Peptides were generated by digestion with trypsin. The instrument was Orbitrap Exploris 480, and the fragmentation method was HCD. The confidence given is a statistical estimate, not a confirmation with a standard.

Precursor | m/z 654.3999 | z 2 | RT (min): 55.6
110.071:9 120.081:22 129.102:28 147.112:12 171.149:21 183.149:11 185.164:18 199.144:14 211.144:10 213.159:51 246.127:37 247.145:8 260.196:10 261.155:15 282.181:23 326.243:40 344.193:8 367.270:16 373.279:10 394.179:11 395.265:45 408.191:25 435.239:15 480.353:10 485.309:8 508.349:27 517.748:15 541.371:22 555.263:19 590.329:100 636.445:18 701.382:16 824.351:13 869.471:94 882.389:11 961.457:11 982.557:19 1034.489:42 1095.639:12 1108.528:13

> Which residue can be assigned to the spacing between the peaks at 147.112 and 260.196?
The step is 113.084; leucine or isoleucine (L/I) has residue mass 113.084 and matches it.

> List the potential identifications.
VILSKDYKTLK
Confidence in the match: 0.99
Other contenders: none

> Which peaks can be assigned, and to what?
y1-H2O: 129.102
y1: 147.112
a2: 185.164
b2: 213.159
y2: 260.196
b3: 326.243
b4-H2O: 395.265
b5: 541.371
y8: 982.557
y9: 1095.639

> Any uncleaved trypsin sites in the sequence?
After K5 and K8; 2 in total.